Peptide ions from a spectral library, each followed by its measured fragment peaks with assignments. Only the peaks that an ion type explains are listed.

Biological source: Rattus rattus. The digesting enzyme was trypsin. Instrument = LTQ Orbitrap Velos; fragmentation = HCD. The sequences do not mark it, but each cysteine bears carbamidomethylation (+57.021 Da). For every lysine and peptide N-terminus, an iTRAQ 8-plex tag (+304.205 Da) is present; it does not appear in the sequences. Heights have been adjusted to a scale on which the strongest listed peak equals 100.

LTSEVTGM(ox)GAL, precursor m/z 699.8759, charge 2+
x=102.05 y=25 <imm. E>
x=132.10 y=31 <y1>
x=262.09 y=14 <int(GM(ox)G)>
x=305.21 y=23 <tag ion>
x=390.30 y=20 <a1>
x=418.29 y=100 <b1>
x=501.33 y=29 <b2-18>
x=519.34 y=23 <b2>
x=588.36 y=34 <b3-18>
x=606.37 y=28 <b3>
x=707.42 y=23 <a4>
x=717.40 y=22 <b4-18>
x=735.42 y=67 <b4>
x=834.49 y=6 <b5>
Confidence in the match: 99%

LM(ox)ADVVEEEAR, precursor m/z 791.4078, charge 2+
x=102.06 y=17 <imm. E>
x=112.09 y=14 <imm. R-17>
x=158.09 y=60 <y1-17>
x=175.12 y=100 <y1>
x=229.13 y=20 <y2-17>
x=246.16 y=86 <y2>
x=286.14 y=15 <int(ADV)>
x=305.21 y=9 <tag ion>
x=358.16 y=9 <int(VEE)>
x=370.12 y=11 <int(EEE-18)>
x=375.20 y=22 <y3>
x=388.13 y=7 <int(EEE)>
x=390.30 y=9 <a1>
x=418.29 y=32 <b1>
x=501.33 y=9 <b2-64>
x=504.24 y=19 <y4>
x=633.28 y=7 <y5>
x=687.39 y=20 <b4-64>
x=732.35 y=8 <y6>
x=831.42 y=23 <y7>
x=1017.49 y=6 <y9>
Confidence in the match: 99%